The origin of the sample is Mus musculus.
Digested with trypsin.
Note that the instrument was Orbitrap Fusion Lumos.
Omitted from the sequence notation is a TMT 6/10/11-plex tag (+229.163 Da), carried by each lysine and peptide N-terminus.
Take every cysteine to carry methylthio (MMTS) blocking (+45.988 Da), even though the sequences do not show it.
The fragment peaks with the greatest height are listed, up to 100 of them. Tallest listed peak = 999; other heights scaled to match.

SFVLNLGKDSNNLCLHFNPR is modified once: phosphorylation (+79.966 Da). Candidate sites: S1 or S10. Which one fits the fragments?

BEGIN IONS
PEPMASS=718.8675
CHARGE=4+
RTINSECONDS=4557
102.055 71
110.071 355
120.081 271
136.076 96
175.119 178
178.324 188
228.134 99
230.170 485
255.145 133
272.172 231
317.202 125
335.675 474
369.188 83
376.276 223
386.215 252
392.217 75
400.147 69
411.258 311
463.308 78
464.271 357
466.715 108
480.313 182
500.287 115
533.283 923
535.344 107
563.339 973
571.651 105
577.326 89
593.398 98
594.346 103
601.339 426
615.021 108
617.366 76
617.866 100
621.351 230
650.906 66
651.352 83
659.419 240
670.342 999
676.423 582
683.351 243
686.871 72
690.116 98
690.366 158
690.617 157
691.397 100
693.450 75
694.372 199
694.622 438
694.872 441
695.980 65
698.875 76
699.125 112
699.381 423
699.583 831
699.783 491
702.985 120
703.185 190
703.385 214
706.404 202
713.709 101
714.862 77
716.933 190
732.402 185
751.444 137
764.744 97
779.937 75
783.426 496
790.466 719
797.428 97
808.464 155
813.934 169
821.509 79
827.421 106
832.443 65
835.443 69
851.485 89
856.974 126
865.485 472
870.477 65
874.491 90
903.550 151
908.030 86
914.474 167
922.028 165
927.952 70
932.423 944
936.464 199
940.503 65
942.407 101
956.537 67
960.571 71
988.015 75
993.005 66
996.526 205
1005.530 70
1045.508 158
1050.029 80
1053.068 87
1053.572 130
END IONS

Judged by b_3 at 563.339, b_4 at 676.423 and b_5 at 790.466, the fit is to S10 and not to S1. The site of modification is S10; the peptide is SFVLNLGKDS[+79.9663]NNLCLHFNPR.

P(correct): 99%
Explained peaks: y_5 670.34, b_3 563.34, y_7 932.42, y_4 533.28, b_5 790.47, b_4 676.42, y_6 783.43, whole tag 230.17, y_5 2+ 335.68, b_12-H3PO4 2+ 865.49, prec-H3PO4 4+ 13C2 694.87, prec-H3PO4 4+ 13C 694.62, b_2 464.27, H immonium 110.07, F immonium 120.08, y_3 386.22, b_8 2+ 659.42, y_2 272.17, b_14-H3PO4 2+ 996.53, prec-H3PO4 4+ 694.37, y_14-H3PO4 2+ 936.46, b_9 2+ 716.93, y_1 175.12, b_12 2+ 914.47, b_13-H3PO4 2+ 922.03, y_8 1045.51, b_11-H3PO4 2+ 808.46, b_6 903.55, b_10-H3PO4 2+ 751.44, y_2-NH3 255.15, b_15-H3PO4 2+ 13C 1053.57, b_1 317.20, y_7 2+ 466.72, a_3 535.34, LN internal 228.13, b_15-H3PO4 2+ 1053.07, y_3-NH3 369.19, y_16-H3PO4 2+ 1050.03, y_6 2+ 392.22, b_7 960.57, CLH internal 400.15, y_15-H3PO4 2+ 993.01, b_8-NH3 2+ 650.91